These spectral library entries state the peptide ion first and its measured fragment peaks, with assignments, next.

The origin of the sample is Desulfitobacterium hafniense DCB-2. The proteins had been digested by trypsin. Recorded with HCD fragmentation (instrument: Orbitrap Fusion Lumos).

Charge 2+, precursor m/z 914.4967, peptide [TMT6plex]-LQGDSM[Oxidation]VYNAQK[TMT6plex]
136.077	5	imm Y
173.151	5	?
176.161	5	?
178.251	14	?
188.161	6	?
230.172	100	cleaved tag
315.262	22	a1+
343.258	25	b1+
376.279	22	y1+
443.322	5	a2+
471.317	16	b2+
504.339	15	y2+
528.339	5	b3+
571.382	9	?
575.377	12	y3+
629.387	6	?
643.367	31	b4+
689.420	10	y4+
702.405	6	a5+
730.400	12	b5+
792.453	5	?
813.438	13	b6-CH4SO+
852.485	13	y5+
858.496	8	?
882.997	36	?
884.510	5	?
912.507	12	b7-CH4SO+
951.555	4	y6+
1008.578	5	?
1009.577	6	?
1075.571	6	b8-CH4SO+
1076.574	7	b8-CH4SO+ M+1
1121.625	5	y8-CH4SO+
1122.628	9	?
1189.615	6	b9-CH4SO+
1190.617	10	?
1261.653	4	?
1294.676	7	?
1606.855	8	?
1609.865	5	?
Chance of being right: 99%